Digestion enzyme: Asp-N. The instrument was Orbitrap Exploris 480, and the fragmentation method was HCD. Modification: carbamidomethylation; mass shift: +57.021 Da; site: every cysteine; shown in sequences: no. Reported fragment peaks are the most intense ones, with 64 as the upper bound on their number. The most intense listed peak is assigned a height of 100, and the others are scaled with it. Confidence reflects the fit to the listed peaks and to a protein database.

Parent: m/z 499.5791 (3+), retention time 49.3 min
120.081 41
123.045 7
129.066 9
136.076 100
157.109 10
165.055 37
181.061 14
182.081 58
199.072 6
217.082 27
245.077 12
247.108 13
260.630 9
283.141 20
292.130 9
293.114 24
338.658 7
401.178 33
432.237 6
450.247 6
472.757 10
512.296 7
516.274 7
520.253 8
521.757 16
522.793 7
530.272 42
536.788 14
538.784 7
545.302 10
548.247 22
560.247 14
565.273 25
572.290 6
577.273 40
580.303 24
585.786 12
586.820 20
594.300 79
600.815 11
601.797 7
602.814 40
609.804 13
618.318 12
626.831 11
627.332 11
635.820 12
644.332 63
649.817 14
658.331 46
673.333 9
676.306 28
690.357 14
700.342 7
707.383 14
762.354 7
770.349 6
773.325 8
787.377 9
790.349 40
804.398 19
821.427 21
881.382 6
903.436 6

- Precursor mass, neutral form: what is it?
  Evaluating 3 × (m/z − 1.00728) gives 1495.715 Da.

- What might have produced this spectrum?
  DERFQNLRQQY
Assignment confidence: 99%

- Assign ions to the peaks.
  120.081: imm. F; 136.076: imm. Y; 182.081: y1; 217.082: a2; 245.077: b2; 292.130: y2-H2O; 293.114: y2-NH3; 338.658: b5++; 401.178: b3; 432.237: internal-RFQ; 512.296: internal-QNLR; 520.253: a4; 521.757: b8-NH3++; 530.272: b8++; 548.247: b4; 577.273: y4-NH3; 585.786: b9-NH3++; 594.300: y4; 618.318: y9-NH3++; 626.831: y9++; 627.332: y9++ M+1; 649.817: b10-NH3++; 658.331: b10++; 676.306: b5; 690.357: y5-NH3; 707.383: y5; 762.354: a6; 773.325: b6-NH3; 790.349: b6; 804.398: y6-NH3; 821.427: y6; 903.436: b7

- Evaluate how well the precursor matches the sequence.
  The mass error is -0.9 ppm, as the calculated m/z is 499.5795.

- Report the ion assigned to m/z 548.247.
  The peak at m/z 548.247 belongs to b4, i.e. the first 4 residues (DERF), charge 1+.